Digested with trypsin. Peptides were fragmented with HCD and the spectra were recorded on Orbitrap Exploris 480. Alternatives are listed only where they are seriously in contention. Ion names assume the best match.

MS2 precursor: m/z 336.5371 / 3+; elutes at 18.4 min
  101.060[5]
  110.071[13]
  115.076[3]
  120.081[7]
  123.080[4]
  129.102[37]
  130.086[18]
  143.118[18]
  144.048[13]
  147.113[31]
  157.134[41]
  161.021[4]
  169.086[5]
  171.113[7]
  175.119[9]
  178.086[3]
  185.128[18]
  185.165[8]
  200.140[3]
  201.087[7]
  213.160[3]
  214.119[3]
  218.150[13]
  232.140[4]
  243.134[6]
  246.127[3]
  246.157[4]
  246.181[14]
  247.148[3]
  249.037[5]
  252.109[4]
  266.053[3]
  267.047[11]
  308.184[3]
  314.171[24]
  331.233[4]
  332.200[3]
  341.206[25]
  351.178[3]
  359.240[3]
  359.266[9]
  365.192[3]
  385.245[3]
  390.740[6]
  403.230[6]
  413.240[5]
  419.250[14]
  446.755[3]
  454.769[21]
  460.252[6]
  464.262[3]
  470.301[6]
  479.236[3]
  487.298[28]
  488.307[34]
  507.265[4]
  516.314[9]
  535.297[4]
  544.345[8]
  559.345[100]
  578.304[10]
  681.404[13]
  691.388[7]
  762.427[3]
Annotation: 147.113 y1 +K; 218.150 y2 +A; 331.233 y3 +L; 544.345 y5 +NV; 681.404 y6 +H; 341.206 y6 2+; 390.740 y7 2+ +V; 419.250 y8 2+ +G; 454.769 y9 2+ +A; 171.113 b2 +VA; 464.262 b5 +GVH; 578.304 b6 +N; 129.102 y1-H2O; 130.086 y1-NH3; 143.118 a2; 200.140 a3; 351.178 internal VHN; 365.192 internal AGVH; 110.071 H immonium
Peptide matches: {"VAGVHNVLAK": "99%"}
Monoisotopic mass: 1006.5924 Da | Precursor error: -2.9 ppm | Bonds covered: 9 of 9 | Peptide ends: one end was not made by the enzyme | Residues the ladder does not order: none